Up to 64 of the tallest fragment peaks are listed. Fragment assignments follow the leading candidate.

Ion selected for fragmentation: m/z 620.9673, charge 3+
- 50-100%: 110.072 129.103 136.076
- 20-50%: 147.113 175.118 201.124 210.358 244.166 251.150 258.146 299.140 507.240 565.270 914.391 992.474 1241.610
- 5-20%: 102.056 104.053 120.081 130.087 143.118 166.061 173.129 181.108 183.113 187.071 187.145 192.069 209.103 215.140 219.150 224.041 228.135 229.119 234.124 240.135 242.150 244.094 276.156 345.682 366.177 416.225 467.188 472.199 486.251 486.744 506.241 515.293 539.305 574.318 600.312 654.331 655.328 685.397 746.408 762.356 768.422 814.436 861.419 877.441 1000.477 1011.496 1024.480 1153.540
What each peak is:
147.11 → y1
276.16 → y2
762.36 → y6
861.42 → y7
1024.48 → y8
1153.54 → y9
209.10 → b2
467.19 → b4
1000.48 → b8
129.10 → y1-H2O
130.09 → y1-NH3
258.15 → y2-H2O
345.68 → b6-H2O++
181.11 → a2
102.06 → E immonium
110.07 → H immonium
136.08 → Y immonium
Likeliest peptide: HAEEKLEYVEDEIEK - 0.99
Modifications: none
Formula: C81H125N19O31
Calculated monoisotopic mass: 1859.8789 Da
Bonds covered: 8 of 14
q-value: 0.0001
Protein match: Response regulator aspartate phosphatase J (rapJ, O34327)
Organism: Bacillus subtilis
Neutral mass: 1859.880 Da

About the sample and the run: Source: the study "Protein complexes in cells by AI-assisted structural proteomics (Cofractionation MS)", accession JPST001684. The biological material was derived from Bacillus subtilis subsp. subtilis str. 168. Sample details: strain: 168. Cleaved with trypsin. Source instrument: Q Exactive.